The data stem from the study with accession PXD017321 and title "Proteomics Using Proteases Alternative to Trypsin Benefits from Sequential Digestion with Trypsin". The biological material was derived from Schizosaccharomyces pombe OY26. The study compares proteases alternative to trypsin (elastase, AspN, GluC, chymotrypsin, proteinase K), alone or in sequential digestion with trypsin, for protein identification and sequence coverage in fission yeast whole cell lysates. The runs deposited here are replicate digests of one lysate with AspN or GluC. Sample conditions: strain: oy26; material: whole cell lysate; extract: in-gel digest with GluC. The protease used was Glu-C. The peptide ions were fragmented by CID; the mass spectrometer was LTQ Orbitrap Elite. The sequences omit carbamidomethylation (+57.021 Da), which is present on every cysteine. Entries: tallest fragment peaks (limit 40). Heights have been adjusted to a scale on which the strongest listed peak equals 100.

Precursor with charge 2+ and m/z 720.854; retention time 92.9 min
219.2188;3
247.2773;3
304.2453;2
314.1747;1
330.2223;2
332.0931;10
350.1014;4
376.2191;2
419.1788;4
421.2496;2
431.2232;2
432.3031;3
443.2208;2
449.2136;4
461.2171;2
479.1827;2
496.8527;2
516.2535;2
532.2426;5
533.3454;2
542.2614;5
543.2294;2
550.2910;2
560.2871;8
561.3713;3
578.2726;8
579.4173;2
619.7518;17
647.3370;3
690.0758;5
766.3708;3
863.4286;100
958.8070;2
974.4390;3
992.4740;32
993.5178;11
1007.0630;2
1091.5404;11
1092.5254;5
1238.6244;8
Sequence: TTFVEPFSIDRE
ID confidence: high
Alternatives: none close
Modifications: none; Monoisotopic mass: 1439.6933 Da; Intensity explained: 65%; Backbone bonds with an ion: 7 of 11; Protein match: Proteasomal ubiquitin receptor ADRM1 homolog rpn1302 (rpn1302, Q9USM1); Position in protein: 257-268; Taxon: Schizosaccharomyces pombe; Order not fixed by the main ion series: F7-I9, D10-R11
Explained peaks:
  419.18 y3
  431.22 b4-H2O
  550.29 a5
  560.29 b5-H2O
  578.27 b5
  647.34 b11²⁺
  766.37 y6
  863.43 y7
  974.44 y8-H2O
  992.47 y8
  1091.54 y9
  1092.53 y9 iso1
  1238.62 y10